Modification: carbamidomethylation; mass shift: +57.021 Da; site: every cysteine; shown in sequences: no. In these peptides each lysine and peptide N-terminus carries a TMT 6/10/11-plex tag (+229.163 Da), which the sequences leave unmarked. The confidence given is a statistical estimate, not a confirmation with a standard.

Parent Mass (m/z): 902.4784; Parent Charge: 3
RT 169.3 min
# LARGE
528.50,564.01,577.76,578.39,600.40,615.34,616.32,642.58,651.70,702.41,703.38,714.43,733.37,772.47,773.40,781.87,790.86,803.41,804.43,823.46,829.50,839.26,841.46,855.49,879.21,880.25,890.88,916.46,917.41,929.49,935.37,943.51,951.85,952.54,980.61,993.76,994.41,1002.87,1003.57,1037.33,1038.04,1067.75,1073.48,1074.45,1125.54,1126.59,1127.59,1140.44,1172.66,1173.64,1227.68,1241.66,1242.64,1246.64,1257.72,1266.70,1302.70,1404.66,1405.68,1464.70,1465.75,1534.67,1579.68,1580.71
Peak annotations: 615.34 -> y(5), 702.41 -> y(6) +S, 803.41 -> y(7) +T, 916.46 -> y(8) +L, 1126.59 -> y(10) +PL, 564.01 -> y(10)++, 1241.66 -> y(11) +D, 1404.66 -> y(12) +Y, 600.40 -> b(4), 714.43 -> b(5) +N, 1073.48 -> b(9), 1172.66 -> b(10) +V, 1464.70 -> b(12) +EY, 733.37 -> b(12)++, 1579.68 -> b(13) +D, 790.86 -> b(13)++, 951.85 -> b(16)++ +PLL, 1002.87 -> b(17)++ +T, 616.32 -> y(5) isotope, 703.38 -> y(6) isotope, 804.43 -> y(7) isotope, 917.41 -> y(8) isotope, 1127.59 -> y(10) isotope, 1173.64 -> b(10) isotope, 1465.75 -> b(12) isotope
Hits:
1) VSLANSNGTVEYDPLLTSPETLR | 0.99
Chemical formula: C115[13C]4H194N29[15N]O41
Cleavages seen: 11 of 22
Taxon: Homo sapiens
Observed mass: 2704.413 Da
Order not fixed by the main ion series: V1-A4, S6-T9, P14-L15, P19-R23

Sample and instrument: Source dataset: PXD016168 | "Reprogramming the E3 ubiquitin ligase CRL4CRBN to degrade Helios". Source species: Homo sapiens. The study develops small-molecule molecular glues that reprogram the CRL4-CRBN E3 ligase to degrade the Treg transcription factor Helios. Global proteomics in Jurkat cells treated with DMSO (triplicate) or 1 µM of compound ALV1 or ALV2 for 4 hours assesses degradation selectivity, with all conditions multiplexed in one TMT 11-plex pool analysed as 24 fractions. Sample details: run type: fraction series; strain: Jurkat; material: cells; health: T-cell acute lymphoblastic leukemia cell line; time: 4 hours; tmt channels: vehicle (DMSO) x3, ALV1 1 µM, ALV2 1 µM; fraction: 6. The digesting enzyme was trypsin. For these measurements the instrument was Orbitrap Fusion Lumos and fragmentation was done by CID. Fragments were measured at unit resolution, so match them within 0.5 m/z.